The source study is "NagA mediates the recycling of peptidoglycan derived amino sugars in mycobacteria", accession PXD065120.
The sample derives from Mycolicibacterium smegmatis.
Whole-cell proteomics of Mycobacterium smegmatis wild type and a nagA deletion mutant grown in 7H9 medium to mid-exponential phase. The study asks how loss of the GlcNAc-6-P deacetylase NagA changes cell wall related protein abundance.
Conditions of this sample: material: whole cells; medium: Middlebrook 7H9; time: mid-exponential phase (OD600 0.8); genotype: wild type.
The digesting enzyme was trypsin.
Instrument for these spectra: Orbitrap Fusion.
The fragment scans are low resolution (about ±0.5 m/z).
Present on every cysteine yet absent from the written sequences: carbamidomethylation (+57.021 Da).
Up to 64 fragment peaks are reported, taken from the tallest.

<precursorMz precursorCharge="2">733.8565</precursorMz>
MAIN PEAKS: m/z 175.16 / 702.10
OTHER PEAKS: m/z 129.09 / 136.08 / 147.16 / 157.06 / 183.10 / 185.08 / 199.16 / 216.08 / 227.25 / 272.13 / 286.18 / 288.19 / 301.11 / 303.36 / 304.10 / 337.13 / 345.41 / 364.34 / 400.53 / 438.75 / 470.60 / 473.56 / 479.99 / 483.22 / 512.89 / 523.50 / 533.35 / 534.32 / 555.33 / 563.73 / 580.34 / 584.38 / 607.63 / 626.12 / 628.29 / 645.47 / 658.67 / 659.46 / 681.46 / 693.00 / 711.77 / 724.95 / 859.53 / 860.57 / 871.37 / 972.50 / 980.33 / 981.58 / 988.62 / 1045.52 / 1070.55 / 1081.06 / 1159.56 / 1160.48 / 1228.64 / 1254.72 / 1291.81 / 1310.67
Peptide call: VGPPSGMAEPGTPNR
How sure: fairly high
Molecular formula: C61H99N19O21S; Theoretical neutral mass: 1465.6984 Da; Intensity explained: 10%; Protein: Sugar transport protein (MSMEG_3536, A0QY51); Observed mass: 1465.698 Da; Order taken from the database: V1-N14
Fragment matches:
y1: 175.16
p-H2O++: 724.95
a2: 129.09